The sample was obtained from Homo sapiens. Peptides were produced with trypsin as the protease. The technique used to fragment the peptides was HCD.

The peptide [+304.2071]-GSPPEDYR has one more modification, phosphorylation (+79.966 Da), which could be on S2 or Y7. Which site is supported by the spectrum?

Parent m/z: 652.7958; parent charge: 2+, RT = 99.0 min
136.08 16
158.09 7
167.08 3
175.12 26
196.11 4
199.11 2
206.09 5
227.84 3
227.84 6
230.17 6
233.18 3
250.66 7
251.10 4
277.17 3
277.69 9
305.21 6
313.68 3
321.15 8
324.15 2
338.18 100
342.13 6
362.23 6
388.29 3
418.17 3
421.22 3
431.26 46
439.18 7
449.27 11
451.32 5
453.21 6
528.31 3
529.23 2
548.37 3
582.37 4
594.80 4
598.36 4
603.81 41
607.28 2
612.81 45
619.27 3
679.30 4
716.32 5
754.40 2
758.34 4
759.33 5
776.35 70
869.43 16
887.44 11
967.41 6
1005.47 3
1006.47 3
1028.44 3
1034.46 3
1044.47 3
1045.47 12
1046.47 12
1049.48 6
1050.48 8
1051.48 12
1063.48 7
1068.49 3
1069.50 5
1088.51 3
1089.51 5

y2+ at 338.18, y6+ at 776.35 and b6+ at 967.41: consistent with S2, not with Y7. site: S2 | peptide: [+304.2071]-GS[+79.9663]PPEDYR.

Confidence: high
Peak identities: immonium Y at 136.08; y1-NH3+ at 158.09; y1+ at 175.12; tag ion at 305.21; y2-NH3+ at 321.15; int. PPE at 324.15; y2+ at 338.18; int. PED at 342.13; b1+ at 362.23; b2-H3PO4+ at 431.26; int. PPED at 439.18; y3+ at 453.21; b3-H3PO4+ at 528.31; b2+ at 529.23; precursor-H3PO4++ at 603.81; y5+ at 679.30; b5-H3PO4+ at 754.40; y6-H2O+ at 758.34; y6-NH3+ at 759.33; y6+ at 776.35; b6-H3PO4+ at 869.43; b6+ at 967.41